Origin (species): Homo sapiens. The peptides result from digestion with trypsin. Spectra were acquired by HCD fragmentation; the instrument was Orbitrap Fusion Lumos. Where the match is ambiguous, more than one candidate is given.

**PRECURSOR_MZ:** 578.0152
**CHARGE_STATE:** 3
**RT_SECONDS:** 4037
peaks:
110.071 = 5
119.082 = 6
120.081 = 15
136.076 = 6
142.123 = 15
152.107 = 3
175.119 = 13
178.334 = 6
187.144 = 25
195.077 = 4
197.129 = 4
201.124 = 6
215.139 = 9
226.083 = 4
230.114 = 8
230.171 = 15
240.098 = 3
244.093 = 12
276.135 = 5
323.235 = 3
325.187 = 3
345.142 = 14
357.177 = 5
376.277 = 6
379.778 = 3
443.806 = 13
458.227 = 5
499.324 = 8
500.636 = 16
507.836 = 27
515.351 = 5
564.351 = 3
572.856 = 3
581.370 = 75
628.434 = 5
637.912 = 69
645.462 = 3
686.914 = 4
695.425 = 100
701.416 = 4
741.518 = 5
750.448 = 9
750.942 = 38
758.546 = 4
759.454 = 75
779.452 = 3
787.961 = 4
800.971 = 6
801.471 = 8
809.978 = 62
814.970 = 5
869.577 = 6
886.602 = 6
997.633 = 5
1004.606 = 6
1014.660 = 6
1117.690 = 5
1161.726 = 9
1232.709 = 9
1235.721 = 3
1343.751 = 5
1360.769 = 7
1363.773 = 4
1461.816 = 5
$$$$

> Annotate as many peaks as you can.
y1 +R = 175.119; y3 +LK(+229.16) = 645.462; y3^2 = 323.235; y4 +L = 758.546; y4^2 = 379.778; y5 +Q = 886.602; y5^2 = 443.806; y6 +Q = 1014.660; y6^2 = 507.836; y7 +F = 1161.726; y7^2 = 581.370; y8^2 +I = 637.912; y9^2 +D = 695.425; y10^2 +Q = 759.454; y11^2 +T = 809.978; b2 +IT = 215.139; b4 +QD = 458.227; y2-NH3 = 515.351; y3-NH3 = 628.434; y4-NH3 = 741.518; y5-NH3 = 869.577; y6-NH3 = 997.633; y6-NH3^2 = 499.324; y7-NH3^2 = 572.856; y9-NH3^2 = 686.914; y10-H2O^2 = 750.448; y10-NH3^2 = 750.942; y11-H2O^2 = 800.971; y11-NH3^2 = 801.471; b2-H2O = 197.129; b3-H2O = 325.187; a2 = 187.144; int TQ = 230.114; int QD = 244.093; int FQ = 276.135; int TQD = 345.142; int QDI = 357.177; F immonium = 120.081; intact tag = 230.171

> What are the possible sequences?
ITQDIFQQLLK(+229.16)R
Confidence in the match: 99%

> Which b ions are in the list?
b2 and b4.